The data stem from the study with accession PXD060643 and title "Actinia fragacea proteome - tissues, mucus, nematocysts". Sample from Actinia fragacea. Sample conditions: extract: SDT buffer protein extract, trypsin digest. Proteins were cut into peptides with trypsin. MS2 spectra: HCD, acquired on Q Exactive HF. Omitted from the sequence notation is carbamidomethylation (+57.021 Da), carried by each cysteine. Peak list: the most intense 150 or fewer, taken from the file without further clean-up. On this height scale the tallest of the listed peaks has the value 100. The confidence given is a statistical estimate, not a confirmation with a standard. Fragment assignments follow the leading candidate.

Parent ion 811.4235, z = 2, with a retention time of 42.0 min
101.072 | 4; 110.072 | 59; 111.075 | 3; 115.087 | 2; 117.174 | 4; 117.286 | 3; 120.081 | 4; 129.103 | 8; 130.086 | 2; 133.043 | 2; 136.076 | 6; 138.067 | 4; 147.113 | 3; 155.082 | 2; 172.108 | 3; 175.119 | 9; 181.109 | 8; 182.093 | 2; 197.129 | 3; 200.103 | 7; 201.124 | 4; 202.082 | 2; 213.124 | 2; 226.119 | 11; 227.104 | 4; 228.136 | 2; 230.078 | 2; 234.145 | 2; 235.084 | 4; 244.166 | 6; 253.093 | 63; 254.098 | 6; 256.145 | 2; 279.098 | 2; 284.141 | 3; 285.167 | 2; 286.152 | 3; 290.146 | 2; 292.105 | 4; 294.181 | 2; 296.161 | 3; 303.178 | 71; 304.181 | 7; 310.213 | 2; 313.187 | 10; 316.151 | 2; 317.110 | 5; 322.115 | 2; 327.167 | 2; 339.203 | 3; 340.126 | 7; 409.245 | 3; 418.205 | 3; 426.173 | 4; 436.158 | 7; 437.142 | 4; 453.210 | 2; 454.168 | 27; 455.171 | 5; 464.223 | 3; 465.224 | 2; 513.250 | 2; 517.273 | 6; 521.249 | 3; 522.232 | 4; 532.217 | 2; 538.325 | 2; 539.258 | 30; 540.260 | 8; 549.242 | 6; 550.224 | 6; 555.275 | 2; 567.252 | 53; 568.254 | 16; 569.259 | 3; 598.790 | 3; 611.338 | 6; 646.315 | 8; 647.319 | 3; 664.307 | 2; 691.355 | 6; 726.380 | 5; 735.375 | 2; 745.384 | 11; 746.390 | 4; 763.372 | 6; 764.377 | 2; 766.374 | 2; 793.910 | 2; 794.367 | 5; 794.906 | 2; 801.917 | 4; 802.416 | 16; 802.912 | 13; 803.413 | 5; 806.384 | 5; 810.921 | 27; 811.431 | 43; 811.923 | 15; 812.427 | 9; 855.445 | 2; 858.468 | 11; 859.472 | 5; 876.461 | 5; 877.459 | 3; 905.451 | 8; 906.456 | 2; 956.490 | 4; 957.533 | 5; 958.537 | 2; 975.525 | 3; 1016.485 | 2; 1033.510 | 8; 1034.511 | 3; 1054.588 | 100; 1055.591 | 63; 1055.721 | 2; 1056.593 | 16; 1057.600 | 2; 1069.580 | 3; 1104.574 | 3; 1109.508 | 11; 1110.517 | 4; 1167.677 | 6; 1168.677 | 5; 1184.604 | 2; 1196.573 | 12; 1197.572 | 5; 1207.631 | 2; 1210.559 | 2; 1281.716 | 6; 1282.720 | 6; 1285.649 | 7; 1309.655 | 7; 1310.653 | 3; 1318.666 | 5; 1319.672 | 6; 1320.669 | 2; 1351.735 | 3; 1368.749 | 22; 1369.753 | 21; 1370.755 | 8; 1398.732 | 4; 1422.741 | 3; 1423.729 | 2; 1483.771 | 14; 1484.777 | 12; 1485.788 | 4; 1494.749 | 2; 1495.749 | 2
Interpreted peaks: 175.119: y1 +R; 290.146: y2 +D; 691.355: y5 +CLK; 806.384: y6 +D; 905.451: y7 +V; 1033.510: y8 +Q; 1196.573: y9 +Y; 598.790: y9^2; 1309.655: y10 +L; 1422.741: y11 +L; 200.103: b2 +QA; 313.187: b3 +L; 1016.485: y8-NH3; 182.093: b2-H2O; 296.161: b3-NH3; 409.245: b4-NH3; 101.072: a1; 172.108: a2; 802.416: prec-H2O^2; 133.043: imm. C(cam); 136.076: imm. Y; 802.912: prec-H2O^2 isotope; 803.413: prec-H2O^2 2nd isotope; 906.456: y7 isotope; 1034.511: y8 isotope; 1197.572: y9 isotope; 1310.653: y10 isotope
ID: QALLYQVDCLKDR
Chance of being right: 90%
Mods: only the fixed ones
Molecular formula: C70H116N20O22S
Monoisotopic mass: 1620.8294 Da
Error: +1.9 ppm
Matched intensity: 12%
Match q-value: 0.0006
Protein match: Leucine-rich repeat flightless-interacting protein 2-like (LOC116294515, A0A6P8HS56)
Residues whose order the peaks leave open: Q1-A2, C9-K11